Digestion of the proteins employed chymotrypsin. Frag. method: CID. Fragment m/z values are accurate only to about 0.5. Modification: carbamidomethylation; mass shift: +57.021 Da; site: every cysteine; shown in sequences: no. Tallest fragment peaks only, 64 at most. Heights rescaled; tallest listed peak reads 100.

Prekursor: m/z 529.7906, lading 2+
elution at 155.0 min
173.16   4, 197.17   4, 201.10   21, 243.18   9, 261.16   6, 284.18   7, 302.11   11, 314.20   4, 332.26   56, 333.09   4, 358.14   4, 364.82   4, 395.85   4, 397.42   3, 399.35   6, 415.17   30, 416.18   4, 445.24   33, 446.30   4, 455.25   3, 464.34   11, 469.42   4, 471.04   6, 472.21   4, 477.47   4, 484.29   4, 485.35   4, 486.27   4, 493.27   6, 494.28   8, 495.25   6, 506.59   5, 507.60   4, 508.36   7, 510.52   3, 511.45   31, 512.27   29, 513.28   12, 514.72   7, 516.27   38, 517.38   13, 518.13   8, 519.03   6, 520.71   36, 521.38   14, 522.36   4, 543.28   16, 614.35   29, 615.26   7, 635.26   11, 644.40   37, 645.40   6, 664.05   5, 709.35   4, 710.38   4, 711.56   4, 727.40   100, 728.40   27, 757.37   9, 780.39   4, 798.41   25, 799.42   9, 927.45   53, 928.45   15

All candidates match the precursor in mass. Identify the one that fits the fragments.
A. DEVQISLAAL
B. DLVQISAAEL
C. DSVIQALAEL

C. Totals of matched b and y ions: 2 for A, 5 for B and 13 for C.

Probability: 99%
Annotated peaks:
  243.18 y2-H2O
  261.16 y2
  284.18 b3-H2O
  302.11 b3
  314.20 y3-H2O
  332.26 y3
  415.17 b4
  416.18 b4+i
  445.24 y4
  446.30 y4+i
  516.27 y5
  517.38 y5+i
  520.71 prec-H2O^2
  543.28 b5
  614.35 b6
  615.26 b6+i
  644.40 y6
  645.40 y6+i
  709.35 b7-H2O
  727.40 b7
  728.40 b7+i
  757.37 y7
  780.39 b8-H2O
  798.41 b8
  799.42 b8+i
  927.45 b9
  928.45 b9+i